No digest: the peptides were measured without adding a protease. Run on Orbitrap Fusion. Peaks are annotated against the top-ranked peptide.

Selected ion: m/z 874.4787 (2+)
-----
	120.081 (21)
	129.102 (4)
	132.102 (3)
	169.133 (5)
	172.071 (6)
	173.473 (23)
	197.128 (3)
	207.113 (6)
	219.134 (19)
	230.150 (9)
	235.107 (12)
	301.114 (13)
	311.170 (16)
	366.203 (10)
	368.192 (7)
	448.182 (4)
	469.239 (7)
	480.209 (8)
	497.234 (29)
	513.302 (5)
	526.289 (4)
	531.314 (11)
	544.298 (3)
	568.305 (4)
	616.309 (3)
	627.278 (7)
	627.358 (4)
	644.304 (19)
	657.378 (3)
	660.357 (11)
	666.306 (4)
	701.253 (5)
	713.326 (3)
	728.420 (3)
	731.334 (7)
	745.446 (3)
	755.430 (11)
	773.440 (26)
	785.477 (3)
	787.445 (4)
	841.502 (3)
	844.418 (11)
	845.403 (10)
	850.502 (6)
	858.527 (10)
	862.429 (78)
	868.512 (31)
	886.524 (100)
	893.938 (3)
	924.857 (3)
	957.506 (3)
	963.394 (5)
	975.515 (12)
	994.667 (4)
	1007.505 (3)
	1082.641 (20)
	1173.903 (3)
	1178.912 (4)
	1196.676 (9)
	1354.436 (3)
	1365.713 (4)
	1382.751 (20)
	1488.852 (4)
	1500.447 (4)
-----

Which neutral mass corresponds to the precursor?
With 1.00728 as the proton mass, (m/z − 1.00728) × 2 = 1746.943 Da.

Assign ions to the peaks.
y_1	132.102
y_2	219.134
y_3	366.203
y_6	666.306
y_8	862.429
y_9	975.515
b_2	230.150
b_5	531.314
b_6	660.357
b_7	773.440
b_8	886.524
b_10	1082.641
b_12^2	627.358
b_13	1382.751
y_8-H2O	844.418
y_8-NH3	845.403
y_9-H2O	957.506
b_5-H2O	513.302
b_7-H2O	755.430
b_8-H2O	868.512
a_7	745.446
a_8	858.527
int. PV-CO	169.133
int. NG	172.071
int. PV	197.128
int. FS-CO	207.113
int. FS	235.107
int. NGE	301.114
int. PVN	311.170
int. PVNG	368.192
int. NGEF	448.182
int. PVNGE	497.234
int. PVNGEF	644.304
imm. F	120.081

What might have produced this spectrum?
TKTTVELLPVNGEFSL (0.99)

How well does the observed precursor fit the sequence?
The error is +1.4 ppm, given a calculated m/z of 874.4775.

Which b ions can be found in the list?
b2, b5, b6, b7, b8, b10, b12 and b13.